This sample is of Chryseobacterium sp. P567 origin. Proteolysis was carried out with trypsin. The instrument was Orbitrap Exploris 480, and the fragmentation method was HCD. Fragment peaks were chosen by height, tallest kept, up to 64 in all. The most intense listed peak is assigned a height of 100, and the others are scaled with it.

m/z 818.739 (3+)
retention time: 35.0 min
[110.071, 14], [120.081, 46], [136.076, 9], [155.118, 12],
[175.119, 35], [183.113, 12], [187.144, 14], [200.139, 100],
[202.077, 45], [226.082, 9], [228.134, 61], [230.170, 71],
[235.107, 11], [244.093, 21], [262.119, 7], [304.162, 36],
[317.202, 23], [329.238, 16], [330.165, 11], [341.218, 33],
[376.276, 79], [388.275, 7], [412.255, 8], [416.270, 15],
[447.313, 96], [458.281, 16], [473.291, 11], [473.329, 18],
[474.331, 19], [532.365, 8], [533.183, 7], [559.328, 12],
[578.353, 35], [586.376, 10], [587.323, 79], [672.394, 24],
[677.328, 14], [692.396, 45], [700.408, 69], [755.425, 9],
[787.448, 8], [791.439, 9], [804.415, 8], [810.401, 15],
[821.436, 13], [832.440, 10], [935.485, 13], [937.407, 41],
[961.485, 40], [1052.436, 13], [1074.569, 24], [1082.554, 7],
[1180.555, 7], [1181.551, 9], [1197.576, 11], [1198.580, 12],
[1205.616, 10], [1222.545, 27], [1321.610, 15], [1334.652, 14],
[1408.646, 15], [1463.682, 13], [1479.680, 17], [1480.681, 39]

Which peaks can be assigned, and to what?
376.276  y1
447.313  y2
578.353  y3
692.396  y4
821.436  y5
935.485  y6
1082.554  y7
1197.576  y8
228.134  b2
341.218  b3
412.255  b4
804.415  y5-NH3
1180.555  y8-NH3
200.139  a2
330.165  int TID
120.081  imm(F)
230.170  whole tag
1181.551  y8-NH3 isotope
1198.580  y8 isotope

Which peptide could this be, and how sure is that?
NILASSNEDVTIDFNENMAK(+229.16) (confidence 99%)

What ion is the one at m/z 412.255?
The annotation at m/z 412.255 is b4, which stands for the first 4 residues (NILA), charge 1+.